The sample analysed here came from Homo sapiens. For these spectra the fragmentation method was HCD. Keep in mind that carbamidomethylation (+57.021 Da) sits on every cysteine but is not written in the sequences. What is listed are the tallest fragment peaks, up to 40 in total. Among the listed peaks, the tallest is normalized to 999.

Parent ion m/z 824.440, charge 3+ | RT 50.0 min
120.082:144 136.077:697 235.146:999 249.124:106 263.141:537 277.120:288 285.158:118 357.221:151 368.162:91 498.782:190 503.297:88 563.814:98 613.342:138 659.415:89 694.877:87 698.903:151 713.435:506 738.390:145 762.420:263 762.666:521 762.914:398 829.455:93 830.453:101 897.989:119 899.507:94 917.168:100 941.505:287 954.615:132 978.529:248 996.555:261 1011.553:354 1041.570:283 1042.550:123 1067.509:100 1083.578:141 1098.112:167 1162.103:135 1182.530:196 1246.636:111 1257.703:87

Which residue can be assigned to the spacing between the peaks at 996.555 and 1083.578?
With a residue mass of 87.032, serine (S) matches the gap of 87.023.

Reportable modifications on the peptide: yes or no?
No, none.

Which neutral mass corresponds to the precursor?
2470.298 Da [(m/z − 1.00728) × 3].

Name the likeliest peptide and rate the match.
FEISLSHGRVVYSPGEPLAGTVR
How sure: 99%

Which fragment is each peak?
235.146 -> internal VY-CO, 136.077 -> immonium Y, 263.141 -> internal VY, 713.435 -> y7, 277.120 -> b2, 941.505 -> y18++, 1041.570 -> y20++, 996.555 -> y10, 498.782 -> y10++, 1098.112 -> y21++, 357.221 -> y7++, 738.390 -> b13++, 120.082 -> immonium F, 1083.578 -> y11, 613.342 -> b11++, 897.989 -> y17++, 1246.636 -> y12, 249.124 -> a2, 563.814 -> b10++, 899.507 -> y9, 829.455 -> y16++, 503.297 -> y5, 694.877 -> b12++